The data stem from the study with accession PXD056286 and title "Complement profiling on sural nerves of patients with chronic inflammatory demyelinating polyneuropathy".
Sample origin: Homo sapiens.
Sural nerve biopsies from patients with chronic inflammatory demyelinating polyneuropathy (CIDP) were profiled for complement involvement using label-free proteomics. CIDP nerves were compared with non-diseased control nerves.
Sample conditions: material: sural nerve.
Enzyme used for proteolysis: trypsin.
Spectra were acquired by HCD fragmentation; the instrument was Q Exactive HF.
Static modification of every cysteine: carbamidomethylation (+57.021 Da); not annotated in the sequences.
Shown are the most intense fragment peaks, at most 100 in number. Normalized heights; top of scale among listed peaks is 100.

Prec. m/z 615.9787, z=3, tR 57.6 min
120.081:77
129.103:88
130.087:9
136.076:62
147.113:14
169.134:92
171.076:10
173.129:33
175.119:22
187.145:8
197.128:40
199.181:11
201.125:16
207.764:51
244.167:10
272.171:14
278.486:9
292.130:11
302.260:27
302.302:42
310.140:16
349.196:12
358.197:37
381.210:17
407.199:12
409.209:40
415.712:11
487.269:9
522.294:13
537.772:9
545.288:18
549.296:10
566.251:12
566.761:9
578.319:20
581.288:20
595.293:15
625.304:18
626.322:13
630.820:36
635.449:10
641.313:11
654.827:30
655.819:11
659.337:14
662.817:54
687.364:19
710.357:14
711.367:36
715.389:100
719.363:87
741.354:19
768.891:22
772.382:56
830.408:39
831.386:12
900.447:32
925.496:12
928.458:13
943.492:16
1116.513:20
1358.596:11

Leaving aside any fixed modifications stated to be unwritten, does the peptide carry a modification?
The answer is yes: cyclisation to pyroglutamate on the N-terminus and oxidation on M8.

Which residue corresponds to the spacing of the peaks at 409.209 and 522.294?
Delta = 113.085; match: leucine or isoleucine (L/I) (residue mass 113.084).

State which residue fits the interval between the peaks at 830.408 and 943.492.
Observed 113.084, residue mass 113.084, matched to leucine or isoleucine (L/I).

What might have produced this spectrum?
[-17.0265]-QTPVLYAM[+15.9949]LDHSRSTK, probability 99%

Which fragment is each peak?
129.10 -> y1-H2O, 130.09 -> y1-NH3, 136.08 -> Imm-Y, 147.11 -> y1, 292.13 -> b3-H2O, 310.14 -> b3, 349.20 -> y6-H2O++, 358.20 -> y6++, 407.20 -> y7-NH3++, 409.21 -> b4, 415.71 -> y7++, 522.29 -> b5, 545.29 -> y14+++, 578.32 -> y5, 581.29 -> y10++, 630.82 -> y11-CH4SO++, 662.82 -> y11++, 687.36 -> y12-CH4SO++, 710.36 -> y12-H2O++, 715.39 -> y6, 719.36 -> y12++, 768.89 -> y13++, 830.41 -> y7, 925.50 -> y8-H2O, 943.49 -> y8